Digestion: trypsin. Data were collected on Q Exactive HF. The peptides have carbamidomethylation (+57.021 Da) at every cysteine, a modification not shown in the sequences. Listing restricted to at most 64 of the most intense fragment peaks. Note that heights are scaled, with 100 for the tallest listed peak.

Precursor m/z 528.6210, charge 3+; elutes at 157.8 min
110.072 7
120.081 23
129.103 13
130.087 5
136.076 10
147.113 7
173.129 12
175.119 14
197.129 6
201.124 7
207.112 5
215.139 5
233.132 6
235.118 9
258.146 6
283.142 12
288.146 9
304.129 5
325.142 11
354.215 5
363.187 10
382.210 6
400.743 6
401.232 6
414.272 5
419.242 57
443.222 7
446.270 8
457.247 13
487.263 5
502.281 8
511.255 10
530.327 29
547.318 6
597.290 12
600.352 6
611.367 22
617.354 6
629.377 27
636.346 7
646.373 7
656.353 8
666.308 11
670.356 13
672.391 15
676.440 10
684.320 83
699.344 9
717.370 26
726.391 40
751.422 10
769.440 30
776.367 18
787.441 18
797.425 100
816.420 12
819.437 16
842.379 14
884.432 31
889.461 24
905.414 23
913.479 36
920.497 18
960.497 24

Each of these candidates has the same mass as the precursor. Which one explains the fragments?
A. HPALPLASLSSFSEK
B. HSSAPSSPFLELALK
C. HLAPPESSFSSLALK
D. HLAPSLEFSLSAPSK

Option A: HPALPLASLSSFSEK.

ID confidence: secure, 99%
Fragment annotation: 147.113 y1 | 363.187 y3 | 597.290 y5 | 684.320 y6 | 884.432 y8 | 235.118 b2 | 419.242 b4 | 629.377 b6 | 787.441 b8 | 129.103 y1-H2O | 130.087 y1-NH3 | 258.146 y2-H2O | 666.308 y6-H2O | 288.146 b3-H2O | 401.232 b4-H2O | 611.367 b6-H2O | 769.440 b8-H2O | 110.072 Imm-H | 120.081 Imm-F